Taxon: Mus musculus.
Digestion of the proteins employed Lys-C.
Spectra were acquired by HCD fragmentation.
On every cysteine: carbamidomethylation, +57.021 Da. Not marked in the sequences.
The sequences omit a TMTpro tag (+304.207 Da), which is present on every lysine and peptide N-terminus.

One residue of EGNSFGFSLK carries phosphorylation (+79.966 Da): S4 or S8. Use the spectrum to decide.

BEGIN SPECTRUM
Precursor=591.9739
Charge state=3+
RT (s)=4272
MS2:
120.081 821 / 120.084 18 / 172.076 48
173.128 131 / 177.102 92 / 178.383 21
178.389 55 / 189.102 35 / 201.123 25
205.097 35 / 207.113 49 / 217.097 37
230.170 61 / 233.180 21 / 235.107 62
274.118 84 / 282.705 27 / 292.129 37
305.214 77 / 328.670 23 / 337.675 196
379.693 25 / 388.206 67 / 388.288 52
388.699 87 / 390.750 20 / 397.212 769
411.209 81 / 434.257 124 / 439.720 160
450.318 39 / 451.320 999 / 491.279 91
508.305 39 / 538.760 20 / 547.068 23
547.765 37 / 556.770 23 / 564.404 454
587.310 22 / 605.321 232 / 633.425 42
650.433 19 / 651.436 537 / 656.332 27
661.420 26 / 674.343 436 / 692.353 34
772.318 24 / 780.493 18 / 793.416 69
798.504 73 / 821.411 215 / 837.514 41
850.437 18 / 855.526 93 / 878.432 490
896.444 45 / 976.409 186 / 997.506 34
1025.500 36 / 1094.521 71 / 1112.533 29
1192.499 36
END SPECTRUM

y(3) at 651.436, y(5) at 855.526 and b(6) at 976.409 will fit S4 but will not fit S8. Position of the modification: S4. Written out: EGNS[Phospho]FGFSLK.

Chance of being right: 99%
Annotation: y(1) 451.320 | y(2) 564.404 | y(2)^2+ 282.705 | y(3) 651.436 | y(4) 798.504 | y(5) 855.526 | b(1) 434.257 | b(2) 491.279 | b(3) 605.321 | b(4) 772.318 | b(6) 976.409 | y(3)-18 633.425 | y(4)-18 780.493 | y(4)-18^2+ 390.750 | y(5)-18 837.514 | b(3)-18 587.310 | b(4)-98 674.343 | b(5)-98 821.411 | b(6)-98 878.432 | b(7)-98 1025.500 | b(8)-98 1112.533 | b(8)-18 1192.499 | internal GN 172.076 | internal SL-28 173.128 | internal FG-28 177.102 | internal SL 201.123 | internal FG 205.097 | internal FS-28 207.113 | internal FS-18 217.097 | internal FS 235.107 | internal GFS-18 274.118 | internal GFS 292.129 | F immonium 120.081 | intact tag 305.214